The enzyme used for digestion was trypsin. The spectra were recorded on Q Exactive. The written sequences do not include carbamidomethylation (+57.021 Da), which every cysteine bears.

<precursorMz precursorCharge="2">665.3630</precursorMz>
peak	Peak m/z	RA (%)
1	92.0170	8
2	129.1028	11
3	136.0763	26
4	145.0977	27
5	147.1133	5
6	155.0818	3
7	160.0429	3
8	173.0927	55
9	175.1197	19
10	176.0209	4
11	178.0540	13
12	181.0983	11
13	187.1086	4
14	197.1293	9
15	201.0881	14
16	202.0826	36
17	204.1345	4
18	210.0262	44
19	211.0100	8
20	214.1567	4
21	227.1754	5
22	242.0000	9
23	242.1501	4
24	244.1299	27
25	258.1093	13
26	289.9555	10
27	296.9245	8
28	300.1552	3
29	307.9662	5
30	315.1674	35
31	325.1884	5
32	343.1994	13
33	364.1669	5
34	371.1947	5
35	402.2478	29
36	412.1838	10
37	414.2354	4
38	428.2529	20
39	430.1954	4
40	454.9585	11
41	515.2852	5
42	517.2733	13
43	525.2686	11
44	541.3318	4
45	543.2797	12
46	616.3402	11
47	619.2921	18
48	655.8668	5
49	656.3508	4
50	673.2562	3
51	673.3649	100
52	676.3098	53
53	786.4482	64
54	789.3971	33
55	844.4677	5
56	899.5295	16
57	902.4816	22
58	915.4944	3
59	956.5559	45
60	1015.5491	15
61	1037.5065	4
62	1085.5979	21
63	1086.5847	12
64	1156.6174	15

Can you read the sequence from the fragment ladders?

At charge 2+, a precursor m/z of 665.3630 gives a neutral mass of 1328.711 Da.

y ions in order from the C-terminus, measured from water plus a proton (19.018):
y1 147.1133: +128.0955 = K
y2 204.1345: +57.0212 = G
y3 364.1669: +160.0324 = C(+57.02)
y ion 619.2921: +255.1252 = a stretch that the mass alone does not identify
y ion 676.3098: +57.0177 = G
y ion 789.3971: +113.0873 = L/I
y ion 902.4816: +113.0845 = L/I
y ion 1015.5491: +113.0675 = L/I
From the final y ion to the full peptide (MH+): 314.17 = perhaps K + W (order unknown)

Series: b; read from: N-terminus; start: a proton (1.007):
b2 202.0826: +201.0753 = perhaps N + S (order unknown)
b3 315.1674: +113.0848 = L/I
b4 428.2529: +113.0855 = L/I
b5 541.3318: +113.0789 = L/I

Together the steps give [201.0753]LLLLG[255.1252]CGK, with each open stretch written as its mass. Each L may be isoleucine.

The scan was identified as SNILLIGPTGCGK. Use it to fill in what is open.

SN weighs 201.075, for the gap of 201.0753.
PTG weighs 255.122, for the gap of 255.1252.
Calculated mass 1328.712 Da; observed 1328.711 Da.

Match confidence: almost certain
Peak labels:
m/z 676.31: y7
m/z 202.08: b2
m/z 315.17: b3
m/z 789.40: y8
m/z 902.48: y9
m/z 428.25: b4
m/z 619.29: y6
m/z 1015.55: y10
m/z 129.10: y1-H2O
m/z 147.11: y1
m/z 364.17: y3
m/z 187.11: y2-NH3
m/z 541.33: b5
m/z 656.35: precursor-H2O 2+
m/z 204.13: y2
Probably mixed in: TAAEGLIGVDAGVR (2+, m/z 664.86): b2 173.09, y1 175.12, b3 244.13, y4 402.25, b5 430.20, y5 517.27, b6 543.28, y6 616.34, y7 673.36, y8 786.45, y9 899.53, y10 956.56, y11 1085.60